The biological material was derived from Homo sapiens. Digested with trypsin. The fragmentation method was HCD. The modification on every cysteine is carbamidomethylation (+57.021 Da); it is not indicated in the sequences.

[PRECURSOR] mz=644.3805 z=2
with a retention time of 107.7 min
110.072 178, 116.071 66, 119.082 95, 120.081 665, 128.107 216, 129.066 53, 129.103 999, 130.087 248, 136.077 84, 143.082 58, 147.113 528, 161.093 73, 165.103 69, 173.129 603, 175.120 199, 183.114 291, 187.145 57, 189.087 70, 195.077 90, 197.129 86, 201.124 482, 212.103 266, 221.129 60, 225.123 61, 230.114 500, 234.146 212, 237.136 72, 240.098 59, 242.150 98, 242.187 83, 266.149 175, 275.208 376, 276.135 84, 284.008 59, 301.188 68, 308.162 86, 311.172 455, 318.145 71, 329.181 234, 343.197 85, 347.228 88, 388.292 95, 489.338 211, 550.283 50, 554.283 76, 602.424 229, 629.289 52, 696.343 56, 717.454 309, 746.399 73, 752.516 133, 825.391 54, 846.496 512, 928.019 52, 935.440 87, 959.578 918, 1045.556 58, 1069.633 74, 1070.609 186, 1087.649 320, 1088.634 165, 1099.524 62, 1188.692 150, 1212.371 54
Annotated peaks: 147.11 y(1) +K, 275.21 y(2) +K, 388.29 y(3) +L, 489.34 y(4) +T, 602.42 y(5) +L, 717.45 y(6) +D, 846.50 y(7) +E, 959.58 y(8) +L, 1087.65 y(9) +Q, 1188.69 y(10) +T, 201.12 b(2) +VT, 329.18 b(3) +Q, 129.10 y(1)-H2O, 130.09 y(1)-NH3, 1069.63 y(9)-H2O, 1070.61 y(9)-NH3, 183.11 b(2)-H2O, 311.17 b(3)-H2O, 554.28 b(5)-NH3, 173.13 a(2), 301.19 a(3), 212.10 internal TQ-H2O, 230.11 internal TQ, 242.15 internal QL, 242.19 internal LK, 343.20 internal TQL
Proposed peptides:
1. VTQLEDLTLKK (99%)
PTMs: none | Formula: C57H102N14O19 | Theoretical neutral mass: 1286.7446 Da | Mass error: +1.5 ppm | Intensity explained: 68% | Backbone bonds with an ion: 10 of 10 | Residues the ladder does not order: none